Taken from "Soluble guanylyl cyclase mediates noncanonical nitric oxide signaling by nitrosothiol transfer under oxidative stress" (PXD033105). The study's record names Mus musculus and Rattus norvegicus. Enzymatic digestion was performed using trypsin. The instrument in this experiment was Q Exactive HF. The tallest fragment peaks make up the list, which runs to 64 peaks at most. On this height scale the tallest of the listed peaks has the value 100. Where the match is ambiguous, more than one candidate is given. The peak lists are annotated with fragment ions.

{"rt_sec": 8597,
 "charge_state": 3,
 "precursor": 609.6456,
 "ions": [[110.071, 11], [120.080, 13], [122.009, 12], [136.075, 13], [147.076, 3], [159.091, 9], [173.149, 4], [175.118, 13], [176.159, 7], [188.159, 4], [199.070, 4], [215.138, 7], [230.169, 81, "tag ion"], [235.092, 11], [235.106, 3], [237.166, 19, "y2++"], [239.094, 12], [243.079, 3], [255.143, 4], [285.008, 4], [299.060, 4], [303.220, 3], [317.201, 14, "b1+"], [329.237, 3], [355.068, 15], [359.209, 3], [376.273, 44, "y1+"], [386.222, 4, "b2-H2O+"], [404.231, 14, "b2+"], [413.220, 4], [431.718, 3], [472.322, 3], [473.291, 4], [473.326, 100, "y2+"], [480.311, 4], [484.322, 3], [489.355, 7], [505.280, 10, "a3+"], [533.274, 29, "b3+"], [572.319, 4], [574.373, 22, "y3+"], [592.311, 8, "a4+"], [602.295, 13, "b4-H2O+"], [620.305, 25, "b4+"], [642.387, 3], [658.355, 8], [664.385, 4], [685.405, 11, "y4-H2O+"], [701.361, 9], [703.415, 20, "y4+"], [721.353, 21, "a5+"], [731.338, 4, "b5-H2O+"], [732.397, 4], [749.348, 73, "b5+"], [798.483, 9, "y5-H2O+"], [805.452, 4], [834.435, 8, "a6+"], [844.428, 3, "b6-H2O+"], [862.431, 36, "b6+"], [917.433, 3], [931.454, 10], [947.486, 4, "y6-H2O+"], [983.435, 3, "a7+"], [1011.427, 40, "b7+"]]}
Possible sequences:
  (+229.16)-SSESELC(+45.99)IETPK(+229.16), 0.99
Molecular formula: C71[13C]8H133N15[15N]2O27S2
Calculated mass: 1825.9207 Da
Precursor error: -3.2 ppm
Matched intensity: 72%
Backbone bonds with an ion: 11 of 11
Observed mass: 1825.915 Da
Residues the ladder does not order: none